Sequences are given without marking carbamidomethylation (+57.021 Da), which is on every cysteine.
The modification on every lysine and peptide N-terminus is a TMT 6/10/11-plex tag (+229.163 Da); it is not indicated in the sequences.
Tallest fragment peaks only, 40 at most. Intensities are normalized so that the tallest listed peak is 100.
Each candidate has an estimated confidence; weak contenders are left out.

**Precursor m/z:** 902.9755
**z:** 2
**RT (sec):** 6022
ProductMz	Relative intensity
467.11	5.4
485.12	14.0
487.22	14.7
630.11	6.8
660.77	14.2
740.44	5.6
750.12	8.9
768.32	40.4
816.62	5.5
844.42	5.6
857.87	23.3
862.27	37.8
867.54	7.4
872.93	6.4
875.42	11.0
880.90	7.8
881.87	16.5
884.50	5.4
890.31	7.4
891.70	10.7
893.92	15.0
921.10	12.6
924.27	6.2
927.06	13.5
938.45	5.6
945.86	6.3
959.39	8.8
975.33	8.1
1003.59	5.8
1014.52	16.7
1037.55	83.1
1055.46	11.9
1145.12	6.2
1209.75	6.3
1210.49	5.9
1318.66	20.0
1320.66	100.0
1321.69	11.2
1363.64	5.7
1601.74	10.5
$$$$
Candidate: THQATLGNMMDK
Confidence in the match: 0.90
PTMs: only the fixed ones
Calculated mass: 1803.9377 Da
Precursor mass error: -0.7 ppm
Intensity explained: 45%
Cleavages seen: 3 of 11
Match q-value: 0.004
Measured neutral mass: 1803.936 Da
Peak labels: y5 at 867.54, y7 at 1037.55, y9 at 1209.75, b5 at 768.32, b7 at 938.45, y10-NH3 at 1320.66, a5 at 740.44, prec-H2O^2 at 893.92, y10-NH3 M+1 at 1321.69

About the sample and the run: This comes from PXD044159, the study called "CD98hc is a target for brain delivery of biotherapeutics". The biological source of the sample is Homo sapiens. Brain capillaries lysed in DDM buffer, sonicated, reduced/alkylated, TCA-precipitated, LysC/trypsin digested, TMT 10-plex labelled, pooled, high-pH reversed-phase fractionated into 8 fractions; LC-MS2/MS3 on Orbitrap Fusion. Protease: trypsin. Setup: Orbitrap Fusion, CID. Fragment masses are of low resolution, good to about 0.5 m/z.